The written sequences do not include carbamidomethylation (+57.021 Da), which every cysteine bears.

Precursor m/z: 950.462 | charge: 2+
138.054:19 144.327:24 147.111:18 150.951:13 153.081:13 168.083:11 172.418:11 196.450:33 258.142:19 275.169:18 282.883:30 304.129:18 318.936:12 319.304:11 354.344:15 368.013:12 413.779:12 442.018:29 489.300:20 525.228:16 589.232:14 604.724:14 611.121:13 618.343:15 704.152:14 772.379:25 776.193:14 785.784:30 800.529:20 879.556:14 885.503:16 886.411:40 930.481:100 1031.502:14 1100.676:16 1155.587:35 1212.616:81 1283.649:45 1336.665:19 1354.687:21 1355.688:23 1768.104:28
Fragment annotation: y1 = 147.11, y2-NH3 = 258.14, y2 = 275.17, b3 = 304.13, y4 = 489.30, y5 = 618.34, y9 = 930.48, y11 = 1155.59, y12 = 1212.62, y13 = 1283.65, y14-H2O = 1336.67, y14 = 1354.69, y14 M+1 = 1355.69
Proposed sequence: GVM(ox)GGQAAGPQPSGAETIQK 99%
Elemental formula: C78H130N24O29S
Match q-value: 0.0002
Organism: Sparus aurata

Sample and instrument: The sample was prepared from Sparus aurata. Experimental condition: material: skin mucus; treatment: repeated net-handling. Proteins were proteolysed with trypsin. The measurements were made on Q Exactive.